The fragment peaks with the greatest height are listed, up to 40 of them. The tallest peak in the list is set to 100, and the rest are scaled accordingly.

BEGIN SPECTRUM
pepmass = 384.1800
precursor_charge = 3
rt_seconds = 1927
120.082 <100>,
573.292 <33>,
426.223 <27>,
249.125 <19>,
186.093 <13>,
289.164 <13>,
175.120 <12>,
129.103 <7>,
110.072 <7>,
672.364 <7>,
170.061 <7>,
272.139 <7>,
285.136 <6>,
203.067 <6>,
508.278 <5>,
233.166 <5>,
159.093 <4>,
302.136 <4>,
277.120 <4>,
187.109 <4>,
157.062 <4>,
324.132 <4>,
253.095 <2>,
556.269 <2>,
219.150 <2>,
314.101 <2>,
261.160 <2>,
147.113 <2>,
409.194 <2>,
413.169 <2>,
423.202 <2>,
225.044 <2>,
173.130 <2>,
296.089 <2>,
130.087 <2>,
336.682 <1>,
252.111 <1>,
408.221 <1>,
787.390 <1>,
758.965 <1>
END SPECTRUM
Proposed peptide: FESDVFHNR (0.90)
Elemental formula: C51H71N15O16
Matched intensity: 77%
Cleavages seen: 7 of 8
Measured neutral mass: 1149.518 Da
Labelled peaks: 110.072: imm H | 120.082: imm F | 175.120: y1 | 203.067: internal SD | 249.125: a2 | 252.111: internal HN | 272.139: y2-NH3 | 277.120: b2 | 285.136: internal FH | 289.164: y2 | 302.136: internal SDV | 336.682: y5++ | 409.194: y3-NH3 | 426.223: y3 | 556.269: y4-NH3 | 573.292: y4 | 672.364: y5 | 787.390: y6

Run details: organism=Homo sapiens. Which fragmentation method? HCD.